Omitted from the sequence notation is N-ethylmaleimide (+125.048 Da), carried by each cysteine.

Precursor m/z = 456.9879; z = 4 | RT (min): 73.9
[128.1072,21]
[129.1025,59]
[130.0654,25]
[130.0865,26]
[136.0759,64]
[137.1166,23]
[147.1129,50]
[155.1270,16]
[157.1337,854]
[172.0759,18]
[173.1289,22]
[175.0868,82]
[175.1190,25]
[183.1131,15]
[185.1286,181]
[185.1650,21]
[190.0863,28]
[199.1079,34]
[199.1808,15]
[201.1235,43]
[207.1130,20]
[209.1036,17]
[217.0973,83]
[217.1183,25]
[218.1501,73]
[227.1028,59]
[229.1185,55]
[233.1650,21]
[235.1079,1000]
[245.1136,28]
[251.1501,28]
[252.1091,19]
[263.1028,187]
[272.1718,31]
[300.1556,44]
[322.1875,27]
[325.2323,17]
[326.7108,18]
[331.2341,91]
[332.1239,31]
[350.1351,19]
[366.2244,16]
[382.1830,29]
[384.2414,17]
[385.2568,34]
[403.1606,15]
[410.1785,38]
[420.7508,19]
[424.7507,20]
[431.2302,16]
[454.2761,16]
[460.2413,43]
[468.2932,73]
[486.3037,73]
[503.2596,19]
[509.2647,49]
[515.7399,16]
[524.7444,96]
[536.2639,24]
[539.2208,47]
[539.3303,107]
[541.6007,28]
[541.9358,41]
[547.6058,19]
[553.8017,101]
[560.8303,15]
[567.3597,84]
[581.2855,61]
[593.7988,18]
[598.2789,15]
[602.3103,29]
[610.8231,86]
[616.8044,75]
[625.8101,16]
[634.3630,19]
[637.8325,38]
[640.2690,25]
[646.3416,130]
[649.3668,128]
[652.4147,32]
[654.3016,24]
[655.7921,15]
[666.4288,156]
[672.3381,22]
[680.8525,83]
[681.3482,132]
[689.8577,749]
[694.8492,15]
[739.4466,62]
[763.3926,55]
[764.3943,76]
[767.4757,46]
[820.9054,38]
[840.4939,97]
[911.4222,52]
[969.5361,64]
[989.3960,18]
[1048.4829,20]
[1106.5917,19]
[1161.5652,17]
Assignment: AIDFSANHETSLAHLAK
Estimated confidence: 99%
Modified residues: none
Monoisotopic mass: 1823.9166 Da
Error: +3.2 ppm
Explained intensity: 71%
From protein: Geranylgeranyl transferase type-2 subunit alpha (RabGGTa, Q9VN77)
Location: 413-429
Protein's organism: Drosophila melanogaster
Measured neutral mass: 1823.922 Da
Stretches of unproven order: A1-I2
Assignments:
147.1129	y1
218.1501	y2
331.2341	y3
468.2932	y4
539.3303	y5
652.4147	y6
326.7108	y6^2+
739.4466	y7
840.4939	y8
420.7508	y8^2+
969.5361	y9
1106.5917	y10
553.8017	y10^2+
610.8231	y11^2+
646.3416	y12^2+
431.2302	y12^3+
689.8577	y13^2+
460.2413	y13^3+
763.3926	y14^2+
509.2647	y14^3+
820.9054	y15^2+
547.6058	y15^3+
185.1286	b2
300.1556	b3
129.1025	y1-H2O
130.0865	y1-NH3
201.1235	y2-NH3
602.3103	y11-NH3^2+
637.8325	y12-NH3^2+
680.8525	y13-H2O^2+
681.3482	y13-NH3^2+
157.1337	a2
207.1130	internal-FS-CO
209.1036	internal-AH
217.0973	internal-FS-H2O
229.1185	internal-ID
235.1079	internal-FS
251.1501	internal-HL
252.1091	internal-NH
263.1028	internal-DF
322.1875	internal-LAH
332.1239	internal-DFS-H2O
350.1351	internal-DFS
410.1785	internal-SANH

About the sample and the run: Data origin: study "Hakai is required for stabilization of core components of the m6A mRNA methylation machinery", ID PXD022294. Source species: Drosophila melanogaster. Experimental condition: strain: S2R+; material: cells; silac mix: Hakai knockdown (heavy) vs lacZ control knockdown (light), forward. The sample was digested using trypsin. Which instrument and fragmentation? Q Exactive Plus and HCD.